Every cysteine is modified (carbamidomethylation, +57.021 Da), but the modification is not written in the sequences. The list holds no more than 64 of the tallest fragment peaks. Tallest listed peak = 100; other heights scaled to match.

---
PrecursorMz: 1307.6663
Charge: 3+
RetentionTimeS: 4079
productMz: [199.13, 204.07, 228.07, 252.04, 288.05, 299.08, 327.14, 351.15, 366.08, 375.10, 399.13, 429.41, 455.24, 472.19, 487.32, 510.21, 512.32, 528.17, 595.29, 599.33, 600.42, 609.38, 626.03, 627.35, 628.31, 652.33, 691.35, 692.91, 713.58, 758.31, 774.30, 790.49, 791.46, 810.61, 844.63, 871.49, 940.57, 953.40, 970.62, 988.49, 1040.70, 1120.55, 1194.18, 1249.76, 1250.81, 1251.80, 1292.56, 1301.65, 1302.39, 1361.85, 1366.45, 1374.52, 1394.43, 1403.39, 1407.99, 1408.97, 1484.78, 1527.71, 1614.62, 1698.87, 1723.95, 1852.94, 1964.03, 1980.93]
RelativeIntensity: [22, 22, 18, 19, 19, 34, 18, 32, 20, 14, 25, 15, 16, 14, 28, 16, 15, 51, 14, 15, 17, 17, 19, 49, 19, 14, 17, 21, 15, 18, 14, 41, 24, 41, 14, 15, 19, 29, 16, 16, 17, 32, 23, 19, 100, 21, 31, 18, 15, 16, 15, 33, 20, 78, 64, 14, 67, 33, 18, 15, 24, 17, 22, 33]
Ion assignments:
y3 351.15
y4 487.32
y5 600.42
y6 713.58
y7 810.61
y11 1250.81
y11^2 626.03
y15 1723.95
y16 1852.94
y17 1980.93
y24^2 1374.52
y25^2 1403.39
y26^2 1484.78
y30^2 1698.87
b2 327.14
b8 953.40
y12-NH3 1361.85
y17-NH3 1964.03
y25-H2O^2 1394.43
a2 299.08
y9 or y18^2 1040.70
precursor-H2O^3 1301.65
y11 M+1 1251.80
Matches:
1. YYPTAEEVYGPEVETIVQEEDTQPLTEPIIK(+8.01)PVK(+8.01) 90%
Modifications: a heavy SILAC label on K31 and a heavy SILAC label on K34
Theoretical neutral mass: 3919.9841 Da
Precursor error: -1.8 ppm
Explained intensity: 44%
Bonds covered: 14 of 33
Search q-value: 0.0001

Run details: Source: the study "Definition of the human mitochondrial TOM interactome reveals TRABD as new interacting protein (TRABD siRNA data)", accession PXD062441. Origin (species): Homo sapiens. Experimental condition: strain: HEK293 Flp-In T-REx; material: whole cell lysate; medium: SILAC DMEM high glucose with 10% dialyzed FBS; time: 72 h after siRNA transfection; silac mix: TRABD siRNA versus non-targeting siRNA. Protease for the digest: trypsin. Precursors were fragmented using HCD; instrument: Orbitrap Ascend. Low-resolution MS/MS; allow 0.5 m/z on fragment masses.